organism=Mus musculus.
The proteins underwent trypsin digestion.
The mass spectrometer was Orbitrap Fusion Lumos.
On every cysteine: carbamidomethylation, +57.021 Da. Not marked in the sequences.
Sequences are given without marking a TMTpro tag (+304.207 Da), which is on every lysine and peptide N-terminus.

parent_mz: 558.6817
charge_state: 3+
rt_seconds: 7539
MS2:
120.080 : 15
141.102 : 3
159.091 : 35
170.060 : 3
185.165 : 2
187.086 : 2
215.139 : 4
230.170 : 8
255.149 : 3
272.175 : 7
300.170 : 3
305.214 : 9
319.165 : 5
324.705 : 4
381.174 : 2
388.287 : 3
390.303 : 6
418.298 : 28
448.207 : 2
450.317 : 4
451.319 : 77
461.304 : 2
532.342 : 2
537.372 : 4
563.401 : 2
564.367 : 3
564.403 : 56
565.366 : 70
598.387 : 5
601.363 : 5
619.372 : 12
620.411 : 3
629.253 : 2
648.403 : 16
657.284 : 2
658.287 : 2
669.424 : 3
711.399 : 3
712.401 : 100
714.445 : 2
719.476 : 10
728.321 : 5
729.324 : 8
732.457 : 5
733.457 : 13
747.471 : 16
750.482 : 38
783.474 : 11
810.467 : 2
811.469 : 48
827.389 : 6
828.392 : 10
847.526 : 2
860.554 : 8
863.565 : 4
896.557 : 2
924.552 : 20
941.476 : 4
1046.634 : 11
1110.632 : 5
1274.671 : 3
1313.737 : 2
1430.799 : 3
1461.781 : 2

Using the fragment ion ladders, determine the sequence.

Precursor at m/z 558.6817 and 3+, hence neutral mass 1673.023 Da.

y ladder, read from the C-terminal end, beginning with water plus a proton (19.018):
y1 451.319: +432.301 = K(+304.21)
y2 564.403: +113.084 = L/I
y3 750.482: +186.079 = W
y4 863.565: +113.083 = L/I
Subtracting the last y ion from MH+: 810.47 = a stretch of undetermined residues

Start at 1.007 (a proton) and follow the b series from the N-terminus:
b1 418.298: +417.291 = L/I with the terminal +304.21
b2 565.366: +147.068 = F
b3 712.401: +147.035 = M(+15.99)
b4 811.469: +99.068 = V
b5 924.552: +113.083 = L/I
b6 1110.632: +186.080 = W
End of the b ladder to MH+ - H2O: 545.39 = tentatively K(+304.21) + L/I, order unknown

The spectrum is assigned to LFM(+15.99)VLWLK, calculated mass 1673.024 Da. Note that the steps do not separate L from I.

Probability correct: 99%
What each peak is: {"y1": 451.319, "y2": 564.403, "y3": 750.482, "y4": 863.565, "b1": 418.298, "b2": 565.366, "b3": 712.401, "b4": 811.469, "b5": 924.552, "b6": 1110.632, "y3-17": 733.457, "b3-64": 648.403, "b4-64": 747.471, "b5-64": 860.554, "b6-64": 1046.634, "a1": 390.303, "a2": 537.372, "a4": 783.474, "a5": 896.557, "internal LW-28": 272.175, "internal LW": 300.170, "imm F": 120.080, "imm W": 159.091, "whole tag": 305.214}